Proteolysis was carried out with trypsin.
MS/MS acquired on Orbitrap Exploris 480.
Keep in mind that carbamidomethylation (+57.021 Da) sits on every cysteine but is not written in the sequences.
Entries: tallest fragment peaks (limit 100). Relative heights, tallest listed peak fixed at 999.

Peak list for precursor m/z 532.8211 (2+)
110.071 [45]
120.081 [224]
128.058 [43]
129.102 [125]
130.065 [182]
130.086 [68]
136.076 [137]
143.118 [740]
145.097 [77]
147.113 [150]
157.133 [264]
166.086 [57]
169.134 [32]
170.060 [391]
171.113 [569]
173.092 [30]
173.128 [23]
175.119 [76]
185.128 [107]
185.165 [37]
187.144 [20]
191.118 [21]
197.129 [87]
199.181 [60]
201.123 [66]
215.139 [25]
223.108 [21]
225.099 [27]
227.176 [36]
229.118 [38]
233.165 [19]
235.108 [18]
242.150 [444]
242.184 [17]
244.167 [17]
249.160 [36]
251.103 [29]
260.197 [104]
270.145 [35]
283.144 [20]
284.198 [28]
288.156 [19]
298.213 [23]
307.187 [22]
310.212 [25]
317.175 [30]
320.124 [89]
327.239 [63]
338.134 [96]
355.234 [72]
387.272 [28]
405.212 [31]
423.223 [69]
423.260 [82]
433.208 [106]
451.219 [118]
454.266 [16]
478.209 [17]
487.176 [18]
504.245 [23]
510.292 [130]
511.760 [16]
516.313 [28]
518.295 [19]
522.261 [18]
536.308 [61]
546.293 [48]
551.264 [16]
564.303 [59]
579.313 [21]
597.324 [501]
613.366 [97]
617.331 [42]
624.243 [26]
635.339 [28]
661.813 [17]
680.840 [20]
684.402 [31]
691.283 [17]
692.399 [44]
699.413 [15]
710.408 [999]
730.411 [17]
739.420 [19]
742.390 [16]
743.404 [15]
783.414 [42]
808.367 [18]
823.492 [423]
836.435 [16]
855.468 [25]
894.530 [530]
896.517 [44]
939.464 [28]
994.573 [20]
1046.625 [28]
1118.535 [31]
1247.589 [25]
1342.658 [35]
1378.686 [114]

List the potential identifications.
GLAILSSYIK 99%

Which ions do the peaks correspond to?
mz,ion
129.102,y1-H2O+
130.086,y1-NH3+
136.076,imm(Y)
143.118,a2+
147.113,y1+
157.133,int(LA-CO)
171.113,b2+
173.128,int(LS-CO)
185.128,int(LA)
199.181,int(IL-CO)
201.123,int(LS)
223.108,int(SY-CO)
227.176,int(IL)
242.150,b3+
242.184,y2-H2O+
251.103,int(SY)
260.197,y2+
270.145,int(LSS-H2O)
288.156,int(LSS)
298.213,int(LAI)
320.124,int(SSY-H2O)
327.239,a4+
338.134,int(SSY)
355.234,b4+
423.260,y3+
451.219,int(LSSY)
510.292,y4+
579.313,y5-H2O+
597.324,y5+
692.399,y6-H2O+
710.408,y6+
823.492,y7+
894.530,y8+

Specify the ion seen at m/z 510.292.
Ion: y4+. m/z: 510.292. Corresponds to the last 4 residues (SYIK), charge 1+.